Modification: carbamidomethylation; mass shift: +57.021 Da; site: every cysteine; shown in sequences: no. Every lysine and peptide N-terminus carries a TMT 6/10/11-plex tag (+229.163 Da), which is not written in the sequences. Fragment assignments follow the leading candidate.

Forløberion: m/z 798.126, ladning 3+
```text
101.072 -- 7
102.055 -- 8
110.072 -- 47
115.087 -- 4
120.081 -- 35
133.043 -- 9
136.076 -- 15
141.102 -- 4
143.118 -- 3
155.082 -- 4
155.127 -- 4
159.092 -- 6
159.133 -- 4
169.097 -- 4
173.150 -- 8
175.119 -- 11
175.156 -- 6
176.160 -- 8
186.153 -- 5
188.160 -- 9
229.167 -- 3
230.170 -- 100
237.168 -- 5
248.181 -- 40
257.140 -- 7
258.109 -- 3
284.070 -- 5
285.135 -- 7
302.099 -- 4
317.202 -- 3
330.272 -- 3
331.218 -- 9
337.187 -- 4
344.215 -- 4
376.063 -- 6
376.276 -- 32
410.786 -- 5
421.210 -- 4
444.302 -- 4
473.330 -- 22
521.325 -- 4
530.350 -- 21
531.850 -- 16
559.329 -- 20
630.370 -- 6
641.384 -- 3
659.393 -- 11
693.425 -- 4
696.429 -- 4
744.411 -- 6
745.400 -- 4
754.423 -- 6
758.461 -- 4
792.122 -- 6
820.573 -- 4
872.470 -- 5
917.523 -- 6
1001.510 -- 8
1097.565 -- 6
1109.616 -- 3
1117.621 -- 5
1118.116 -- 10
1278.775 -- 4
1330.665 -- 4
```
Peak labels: 230.17 intact tag | 376.28 y1 | 559.33 b3 | 531.85 y5(2+) | 331.22 b1 | 1001.51 b7 | 102.06 E immonium | 101.07 Q immonium | 744.41 b5 | 792.12 precursor-18(3+) | 917.52 y12(2+) | 630.37 b4 | 1097.57 b8-17 | 410.79 y3(2+) | 872.47 b6 | 1330.67 b10 | 444.30 b2 | 696.43 y8(2+) | 820.57 y3 | 1278.78 y7
Possible sequences:
1. TLDANQEITDLESKK 0.99
Mods: only the fixed ones; Share of listed intensity explained: 41%; Cleavages seen: 11 of 14; From protein: Complement component 5 (C5, A0A0F6QMJ3); Location: 394-408; Measured neutral mass: 2391.356 Da

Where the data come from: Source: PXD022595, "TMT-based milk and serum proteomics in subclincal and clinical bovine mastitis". Organism of origin: Bos taurus. Recorded for this sample: material: serum. Proteins were subjected to digestion with trypsin. The measurements were made on Q Exactive.